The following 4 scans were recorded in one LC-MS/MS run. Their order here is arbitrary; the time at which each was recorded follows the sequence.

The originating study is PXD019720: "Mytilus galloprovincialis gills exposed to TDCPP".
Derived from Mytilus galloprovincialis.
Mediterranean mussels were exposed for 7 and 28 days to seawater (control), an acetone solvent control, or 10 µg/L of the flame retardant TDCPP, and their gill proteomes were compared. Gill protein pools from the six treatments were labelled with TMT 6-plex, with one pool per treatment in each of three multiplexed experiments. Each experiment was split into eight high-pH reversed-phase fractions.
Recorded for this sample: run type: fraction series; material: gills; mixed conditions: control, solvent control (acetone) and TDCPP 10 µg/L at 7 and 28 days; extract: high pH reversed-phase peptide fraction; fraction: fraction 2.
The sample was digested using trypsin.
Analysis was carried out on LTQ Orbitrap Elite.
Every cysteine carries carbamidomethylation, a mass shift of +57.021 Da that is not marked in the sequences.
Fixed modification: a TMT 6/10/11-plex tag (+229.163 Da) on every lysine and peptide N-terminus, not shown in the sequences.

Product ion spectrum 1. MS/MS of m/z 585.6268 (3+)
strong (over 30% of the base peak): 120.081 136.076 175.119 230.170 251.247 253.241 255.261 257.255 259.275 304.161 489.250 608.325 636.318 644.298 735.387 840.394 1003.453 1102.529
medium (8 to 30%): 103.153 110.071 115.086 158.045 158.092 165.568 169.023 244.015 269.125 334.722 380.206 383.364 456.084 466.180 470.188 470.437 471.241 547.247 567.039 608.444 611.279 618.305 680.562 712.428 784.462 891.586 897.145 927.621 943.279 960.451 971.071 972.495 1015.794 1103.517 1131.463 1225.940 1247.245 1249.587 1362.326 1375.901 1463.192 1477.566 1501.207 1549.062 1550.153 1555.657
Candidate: DGSFVYGRPNEER
Confidence: confident
Interpreted peaks:
y1	175.119
y2	304.161
y4	547.247
y5	644.298
b3	489.250
b4	636.318
b5	735.387
y1-NH3	158.092
y7-NH3	840.394
y8-NH3	1003.453
y9-NH3	1102.529
y10-NH3	1249.587
b3-H2O	471.241
b4-H2O	618.305
a4	608.325
internal-PNEE	470.188
immonium F	120.081
immonium Y	136.076
tag ion	230.170
tR = 68.8 min

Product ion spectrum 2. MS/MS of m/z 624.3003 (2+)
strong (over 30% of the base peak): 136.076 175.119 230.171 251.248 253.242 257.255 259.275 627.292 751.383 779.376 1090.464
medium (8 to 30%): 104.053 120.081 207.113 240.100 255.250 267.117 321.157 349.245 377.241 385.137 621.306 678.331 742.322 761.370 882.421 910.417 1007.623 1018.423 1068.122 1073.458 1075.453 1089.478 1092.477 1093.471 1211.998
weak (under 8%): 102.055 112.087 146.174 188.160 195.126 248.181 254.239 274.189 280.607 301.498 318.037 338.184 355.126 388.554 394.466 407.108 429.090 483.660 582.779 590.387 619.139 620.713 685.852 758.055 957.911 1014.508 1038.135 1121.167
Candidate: FEDGTMYR
Confidence: confident
Interpreted peaks:
y1	175.119
y2	338.184
y5	627.292
y6	742.322
b1	377.241
b3	621.306
b4	678.331
b5	779.376
b6	910.417
y2-NH3	321.157
b5-H2O	761.370
a1	349.245
a5	751.383
a6	882.421
immonium E	102.055
immonium M	104.053
immonium R-NH3	112.087
immonium F	120.081
immonium Y	136.076
tag ion	230.171
tR = 93.3 min

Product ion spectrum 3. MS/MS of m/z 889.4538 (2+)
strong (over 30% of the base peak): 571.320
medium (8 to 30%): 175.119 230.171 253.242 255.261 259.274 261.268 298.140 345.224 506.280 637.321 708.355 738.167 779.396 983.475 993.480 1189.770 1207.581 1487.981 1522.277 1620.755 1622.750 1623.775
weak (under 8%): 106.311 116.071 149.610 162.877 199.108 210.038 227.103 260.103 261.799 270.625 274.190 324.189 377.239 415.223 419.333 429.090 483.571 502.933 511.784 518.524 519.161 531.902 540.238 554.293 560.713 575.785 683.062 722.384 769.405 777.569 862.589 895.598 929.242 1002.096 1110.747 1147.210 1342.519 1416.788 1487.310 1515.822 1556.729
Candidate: FEMAAVDVDPEAVR
Confidence: confident
Interpreted peaks:
y1	175.119
y2	274.190
y3	345.224
y5	571.320
b1	377.239
b2	506.280
b3	637.321
b4	708.355
b5	779.396
b7	993.480
b9	1207.581
y5-NH3	554.293
internal-PEA	298.140
tag ion	230.171
tR = 155.6 min

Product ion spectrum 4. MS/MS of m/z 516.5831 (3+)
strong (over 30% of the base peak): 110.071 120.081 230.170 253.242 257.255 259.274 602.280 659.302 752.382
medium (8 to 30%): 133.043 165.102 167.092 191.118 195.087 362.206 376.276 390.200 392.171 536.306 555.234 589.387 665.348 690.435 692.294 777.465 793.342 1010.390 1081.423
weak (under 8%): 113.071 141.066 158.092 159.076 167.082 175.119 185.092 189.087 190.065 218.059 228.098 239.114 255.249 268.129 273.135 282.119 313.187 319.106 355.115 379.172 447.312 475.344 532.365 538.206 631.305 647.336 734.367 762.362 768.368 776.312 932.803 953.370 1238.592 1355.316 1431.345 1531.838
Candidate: CPDGHSECK
Confidence: confident
Interpreted peaks:
y1	376.276
y2	536.306
y3	665.348
y4	752.382
b1	390.200
b3	602.280
b4	659.302
y3-H2O	647.336
y4-H2O	734.367
a1	362.206
a4	631.305
internal-GHS	282.119
immonium H	110.071
immonium C(cam)	133.043
tag ion	230.170
tR = 30.3 min